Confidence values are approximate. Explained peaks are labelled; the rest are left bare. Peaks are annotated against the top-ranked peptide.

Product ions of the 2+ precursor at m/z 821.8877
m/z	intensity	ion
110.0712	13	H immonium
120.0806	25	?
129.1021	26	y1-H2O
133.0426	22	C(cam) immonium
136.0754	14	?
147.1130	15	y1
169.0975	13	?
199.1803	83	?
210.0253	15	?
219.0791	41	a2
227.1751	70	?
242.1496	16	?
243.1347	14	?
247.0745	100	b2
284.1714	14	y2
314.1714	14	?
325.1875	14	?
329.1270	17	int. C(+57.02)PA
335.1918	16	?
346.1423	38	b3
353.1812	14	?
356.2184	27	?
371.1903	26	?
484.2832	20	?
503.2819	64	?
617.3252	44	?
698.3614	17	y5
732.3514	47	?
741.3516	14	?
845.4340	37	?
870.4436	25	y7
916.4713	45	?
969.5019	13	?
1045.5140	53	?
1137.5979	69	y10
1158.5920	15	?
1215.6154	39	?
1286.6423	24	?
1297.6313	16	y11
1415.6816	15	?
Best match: DMVC(+57.02)PAVTAWDLHK (very strong)
Modifications: carbamidomethylation on C4; Formula: C72H111N19O21S2; Mass error: -2.1 ppm; Intensity explained: 34%; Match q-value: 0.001; Source protein: Proline iminopeptidase (DPMN_057837, A0A9D4HFD0); Protein positions: 296-309; Neutral mass: 1641.761 Da; Peptide ends: one end was not made by the enzyme

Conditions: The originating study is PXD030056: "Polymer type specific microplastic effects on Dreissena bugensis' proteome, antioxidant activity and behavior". Sample source (organism): Dreissena rostriformis bugensis. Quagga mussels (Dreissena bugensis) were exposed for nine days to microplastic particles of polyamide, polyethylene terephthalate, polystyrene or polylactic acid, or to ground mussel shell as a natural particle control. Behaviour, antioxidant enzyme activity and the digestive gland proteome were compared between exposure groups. Sample details: material: digestive gland. Digest: trypsin. Instrument of acquisition: Q Exactive HF-X.